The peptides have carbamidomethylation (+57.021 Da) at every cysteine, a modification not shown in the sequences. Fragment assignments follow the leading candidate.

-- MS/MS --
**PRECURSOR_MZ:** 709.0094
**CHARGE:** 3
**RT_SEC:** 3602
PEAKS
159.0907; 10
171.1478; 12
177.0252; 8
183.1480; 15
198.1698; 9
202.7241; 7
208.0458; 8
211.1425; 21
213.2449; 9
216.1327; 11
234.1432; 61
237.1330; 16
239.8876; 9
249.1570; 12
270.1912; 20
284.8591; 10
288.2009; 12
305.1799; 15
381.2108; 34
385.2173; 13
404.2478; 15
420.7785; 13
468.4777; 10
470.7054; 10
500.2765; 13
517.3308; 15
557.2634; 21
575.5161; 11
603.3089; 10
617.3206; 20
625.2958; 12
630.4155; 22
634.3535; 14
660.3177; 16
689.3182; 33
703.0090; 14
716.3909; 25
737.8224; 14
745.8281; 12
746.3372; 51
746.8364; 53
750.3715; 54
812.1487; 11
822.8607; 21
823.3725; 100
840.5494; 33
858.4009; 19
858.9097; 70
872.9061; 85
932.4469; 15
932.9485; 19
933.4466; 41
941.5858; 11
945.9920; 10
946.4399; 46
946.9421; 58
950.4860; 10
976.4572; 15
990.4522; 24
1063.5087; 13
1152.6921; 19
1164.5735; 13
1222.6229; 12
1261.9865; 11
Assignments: 234.14 -> y2 | 381.21 -> y3 | 634.35 -> y6 | 1063.51 -> y9 | 270.19 -> b2 | 385.22 -> b3 | 557.26 -> b5 | 689.32 -> b10(2+) | 746.34 -> b11(2+) | 823.37 -> b13(2+) | 872.91 -> b14(2+) | 946.44 -> b15(2+) | 216.13 -> y2-18 | 617.32 -> y6-17 | 737.82 -> b11-17(2+) | 703.01 -> precursor-18(3+) | 159.09 -> Imm-W | 746.84 -> b11(2+) 13C | 946.94 -> b15(2+) 13C
Rank 1: LRDGDRFW(+15.99)WENPGVFSK
Reliability: favoured, 65%
Lower-ranked matches: LRDGDRFWW(+15.99)ENPGVFSK [outside chance, 5%]
Neutral mass: 2124.006 Da

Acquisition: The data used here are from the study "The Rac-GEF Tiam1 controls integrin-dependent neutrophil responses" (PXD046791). Species sampled: Mus musculus. Sample conditions: material: neutrophils; treatment: fMLP; bait GST-Rac1-G15A; extract: GST-Rac1-G15A pull-down, high-pH reversed-phase fractions. Protease: trypsin. The instrument in this experiment was Orbitrap Fusion Lumos; ions were fragmented by HCD.